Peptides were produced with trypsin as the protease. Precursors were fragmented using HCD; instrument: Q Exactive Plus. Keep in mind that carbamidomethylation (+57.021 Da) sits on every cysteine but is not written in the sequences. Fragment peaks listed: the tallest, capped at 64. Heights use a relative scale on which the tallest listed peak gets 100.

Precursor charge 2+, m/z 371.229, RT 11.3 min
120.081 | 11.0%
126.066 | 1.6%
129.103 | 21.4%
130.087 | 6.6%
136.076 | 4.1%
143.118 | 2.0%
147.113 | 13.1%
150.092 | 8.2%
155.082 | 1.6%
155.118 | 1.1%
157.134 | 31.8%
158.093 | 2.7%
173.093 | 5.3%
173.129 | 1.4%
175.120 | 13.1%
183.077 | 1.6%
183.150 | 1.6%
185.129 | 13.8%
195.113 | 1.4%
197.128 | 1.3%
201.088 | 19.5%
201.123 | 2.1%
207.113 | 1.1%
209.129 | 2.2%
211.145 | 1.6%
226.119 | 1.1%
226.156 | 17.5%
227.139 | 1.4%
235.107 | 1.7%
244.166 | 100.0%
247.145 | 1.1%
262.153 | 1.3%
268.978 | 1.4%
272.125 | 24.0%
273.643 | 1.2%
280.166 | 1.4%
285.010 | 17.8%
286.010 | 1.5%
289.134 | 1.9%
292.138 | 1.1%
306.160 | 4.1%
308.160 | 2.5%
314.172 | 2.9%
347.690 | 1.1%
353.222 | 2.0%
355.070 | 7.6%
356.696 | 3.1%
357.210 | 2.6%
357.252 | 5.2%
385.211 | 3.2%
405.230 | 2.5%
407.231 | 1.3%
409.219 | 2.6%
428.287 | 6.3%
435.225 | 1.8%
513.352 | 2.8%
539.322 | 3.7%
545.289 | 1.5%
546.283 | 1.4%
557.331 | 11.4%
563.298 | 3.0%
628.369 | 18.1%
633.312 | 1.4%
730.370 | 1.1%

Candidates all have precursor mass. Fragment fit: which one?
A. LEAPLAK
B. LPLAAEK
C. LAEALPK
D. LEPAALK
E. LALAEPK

Choose C, LAEALPK. The b and y ion matches total 4 for A, 3 for B, 9 for C, 2 for D and 5 for E.

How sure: 99%
Fragment ions: 129.103 y_1-H2O; 130.087 y_1-NH3; 147.113 y_1; 157.134 a_2; 173.093 int(AE-CO); 183.077 int(AE-H2O); 183.150 int(LP-CO); 185.129 b_2; 201.088 int(AE); 211.145 int(LP); 226.156 y_2-H2O; 227.139 y_2-NH3; 244.166 y_2; 272.125 int(AEA); 314.172 b_3; 357.252 y_3; 385.211 b_4; 428.287 y_4; 539.322 y_5-H2O; 557.331 y_5; 628.369 y_6